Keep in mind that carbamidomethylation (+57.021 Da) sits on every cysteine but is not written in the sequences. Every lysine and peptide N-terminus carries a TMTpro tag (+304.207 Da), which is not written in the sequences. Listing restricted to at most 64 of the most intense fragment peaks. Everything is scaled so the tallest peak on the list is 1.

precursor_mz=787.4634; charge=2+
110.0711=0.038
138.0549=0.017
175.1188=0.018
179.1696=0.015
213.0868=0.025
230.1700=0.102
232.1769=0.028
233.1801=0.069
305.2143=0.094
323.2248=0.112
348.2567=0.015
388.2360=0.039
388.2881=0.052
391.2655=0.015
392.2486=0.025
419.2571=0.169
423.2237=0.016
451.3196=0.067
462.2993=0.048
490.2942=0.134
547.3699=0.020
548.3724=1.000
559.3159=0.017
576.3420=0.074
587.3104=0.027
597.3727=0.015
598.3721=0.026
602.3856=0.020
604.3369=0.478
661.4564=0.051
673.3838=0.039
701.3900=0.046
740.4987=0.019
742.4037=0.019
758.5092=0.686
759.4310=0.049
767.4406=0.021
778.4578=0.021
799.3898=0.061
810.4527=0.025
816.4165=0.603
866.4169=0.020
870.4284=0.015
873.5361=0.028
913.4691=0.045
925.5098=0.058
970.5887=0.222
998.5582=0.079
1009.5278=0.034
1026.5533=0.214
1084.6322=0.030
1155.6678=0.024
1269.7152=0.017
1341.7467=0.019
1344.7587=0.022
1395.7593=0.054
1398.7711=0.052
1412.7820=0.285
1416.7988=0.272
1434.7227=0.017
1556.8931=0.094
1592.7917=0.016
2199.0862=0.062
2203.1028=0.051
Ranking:
1) NANPDPLPK [99%]
Modified residues: only the fixed ones | Calculated monoisotopic mass: 1572.9121 Da | Precursor mass error: +0.1 ppm | Explained intensity: 70% | Bond coverage: 8 of 8 | Protein match: Voltage-dependent P/Q-type calcium channel subunit alpha-1A (Cacna1a, P54282) | Precursor neutral mass: 1572.912 Da
Fragment assignments: int(PD) at 213.0868 | cleaved tag at 305.2143 | a(1) at 391.2655 | b(1) at 419.2571 | int(PDPL) at 423.2237 | y(1) at 451.3196 | a(2) at 462.2993 | b(2) at 490.2942 | y(2) at 548.3724 | a(3) at 576.3420 | b(3)-NH3 at 587.3104 | b(3) at 604.3369 | y(3) at 661.4564 | b(4) at 701.3900 | y(4)-H2O at 740.4987 | y(4) at 758.5092 | prec-H2O++ at 778.4578 | b(5)-NH3 at 799.3898 | b(5) at 816.4165 | y(5) at 873.5361 | b(6) at 913.4691 | y(6) at 970.5887 | a(7) at 998.5582 | b(7)-NH3 at 1009.5278 | b(7) at 1026.5533 | y(7) at 1084.6322 | y(8) at 1155.6678

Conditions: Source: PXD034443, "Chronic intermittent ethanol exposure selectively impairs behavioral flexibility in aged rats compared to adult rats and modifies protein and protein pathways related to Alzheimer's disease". organism=Rattus norvegicus. Sample conditions: material: hippocampus; time: aged (70 weeks old at start); tmt mix: ethanol gavage and water gavage rats; fraction: 24. Protein cleavage by trypsin. Instrument of acquisition: Q Exactive HF.